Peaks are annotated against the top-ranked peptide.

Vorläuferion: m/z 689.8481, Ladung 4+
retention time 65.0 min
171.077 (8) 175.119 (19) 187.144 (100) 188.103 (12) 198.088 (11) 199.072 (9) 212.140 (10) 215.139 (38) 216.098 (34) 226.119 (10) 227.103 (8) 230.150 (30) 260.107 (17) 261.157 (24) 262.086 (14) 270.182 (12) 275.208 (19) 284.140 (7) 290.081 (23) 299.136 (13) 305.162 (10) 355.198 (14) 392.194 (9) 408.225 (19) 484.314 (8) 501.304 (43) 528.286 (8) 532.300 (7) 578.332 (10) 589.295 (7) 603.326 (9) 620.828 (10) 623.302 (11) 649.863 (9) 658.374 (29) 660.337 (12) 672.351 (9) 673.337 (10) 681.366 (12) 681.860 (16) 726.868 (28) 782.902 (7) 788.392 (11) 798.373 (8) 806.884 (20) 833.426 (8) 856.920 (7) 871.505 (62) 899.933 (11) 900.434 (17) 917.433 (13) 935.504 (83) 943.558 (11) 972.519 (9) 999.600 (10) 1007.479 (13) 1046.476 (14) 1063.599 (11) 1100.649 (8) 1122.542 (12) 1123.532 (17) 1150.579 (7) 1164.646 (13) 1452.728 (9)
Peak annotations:
| m/z | ion |
|---|---|
| 187.144 | a2 |
| 198.088 | internal GTG-H2O |
| 215.139 | b2 |
| 216.098 | internal GTG |
| 270.182 | internal LGV |
| 275.208 | y2 |
| 355.198 | internal PEK |
| 484.314 | b5 |
| 501.304 | y4 |
| 532.300 | y10-NH3^2 |
| 620.828 | y11^2 |
| 726.868 | y13^2 |
| 798.373 | y14-NH3^2 |
| 806.884 | y14^2 |
| 899.933 | y16^2 |
| 900.434 | y16^2+i |
| 943.558 | y9 |
| 1007.479 | y18^2 |
| 1063.599 | y10-NH3 |
| 1452.728 | y13 |
First choice: TILGVMQSQSVC[+57.0215]PDC[+57.0215]HGTGKVPEKK
Confidence: 90%
Other contenders: none
Modifications: carbamidomethylation on C12 and carbamidomethylation on C15
Chemical formula: C115H194N34O38S3
Monoisotopic mass: 2755.3455 Da
Matched intensity: 39%
Backbone bonds with an ion: 10 of 24
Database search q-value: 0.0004
From protein: Chaperone protein DnaJ (dnaJ, Q8RH03)
Taxon: Fusobacterium nucleatum
Precursor neutral mass: 2755.363 Da
Order taken from the database: T1-I2, L3-V5, M6-Q7, S8-Q9, S10-V11, P13-D14, C15-H16, G17-V21, P22-E23

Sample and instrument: Organism: Fusobacterium nucleatum subsp. nucleatum ATCC 23726. Conditions of this sample: strain: ATCC 23726; material: cells; genome: NZ_CP028109.1. The enzyme used for digestion was trypsin. Acquisition details: instrument Orbitrap Fusion, fragmentation HCD.